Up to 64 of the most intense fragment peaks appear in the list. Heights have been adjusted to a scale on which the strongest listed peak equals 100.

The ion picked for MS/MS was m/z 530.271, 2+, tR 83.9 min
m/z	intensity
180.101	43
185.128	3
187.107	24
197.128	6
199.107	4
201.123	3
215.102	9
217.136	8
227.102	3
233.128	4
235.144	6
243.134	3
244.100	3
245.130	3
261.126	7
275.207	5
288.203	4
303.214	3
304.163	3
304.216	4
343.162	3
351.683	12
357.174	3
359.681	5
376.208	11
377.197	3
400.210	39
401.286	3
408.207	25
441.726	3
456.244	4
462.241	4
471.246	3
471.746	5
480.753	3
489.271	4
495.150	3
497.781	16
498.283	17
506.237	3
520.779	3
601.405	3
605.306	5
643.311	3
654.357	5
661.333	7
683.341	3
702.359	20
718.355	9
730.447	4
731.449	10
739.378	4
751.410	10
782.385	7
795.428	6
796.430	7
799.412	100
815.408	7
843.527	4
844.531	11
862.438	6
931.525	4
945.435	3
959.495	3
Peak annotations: 197.128 = b2-CH4SO, 233.128 = a2, 261.126 = b2, 351.683 = y6++, 377.197 = y3, 400.210 = y7++, 506.237 = y4, 605.306 = y5, 683.341 = b6, 702.359 = y6, 782.385 = y7-NH3, 799.412 = y7
Candidate sequences:
#1 IM[Oxidation]PPVEAMR, 0.99
Modified residues: oxidation on M2; Chemical formula: C45H78N12O13S2; Cleavages seen: 5 of 8; Taxon: Chlorobaculum tepidum; Order not shown by the fragments: I1-M2, A7-R9

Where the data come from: The biological source of the sample is Chlorobaculum tepidum TLS. Lysis in S-TRAP buffer, TCEP/IAA, S-TRAP digestion, C18 desalting; nanoLC (C18, 45 min gradient for globules, 180 min for cells) on Orbitrap Fusion Lumos, DDA, HCD. Sample details: material: whole cell lysate; time: 40 hours post incubation. Protease: trypsin. Note that fragmentation was by HCD.